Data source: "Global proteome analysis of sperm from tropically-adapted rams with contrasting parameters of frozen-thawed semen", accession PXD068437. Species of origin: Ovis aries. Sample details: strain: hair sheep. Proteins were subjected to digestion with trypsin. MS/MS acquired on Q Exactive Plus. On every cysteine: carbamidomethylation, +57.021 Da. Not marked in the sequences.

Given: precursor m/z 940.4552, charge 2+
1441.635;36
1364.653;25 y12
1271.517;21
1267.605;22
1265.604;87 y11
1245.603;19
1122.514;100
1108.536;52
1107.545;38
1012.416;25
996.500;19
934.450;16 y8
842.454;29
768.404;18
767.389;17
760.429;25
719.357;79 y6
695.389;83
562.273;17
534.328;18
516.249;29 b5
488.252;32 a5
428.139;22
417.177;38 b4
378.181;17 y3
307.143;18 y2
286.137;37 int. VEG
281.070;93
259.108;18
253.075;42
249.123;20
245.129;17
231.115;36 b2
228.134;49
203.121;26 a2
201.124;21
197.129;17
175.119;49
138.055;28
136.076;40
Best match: MVEGVVPSFSQPLMACK (secure, 99%)
Mods: only the fixed ones; Molecular formula: C82H134N20O24S3; Precursor error: -4.4 ppm; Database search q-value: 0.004; Protein match: Uncharacterized protein (IQCN, A0AC11ESG5); Residues: 1820-1836; Termini: one end was not made by the enzyme; Stretches of unproven order: M1-V2, E3-G4, P7-F9, S10-Q11, P12-M14, C16-K17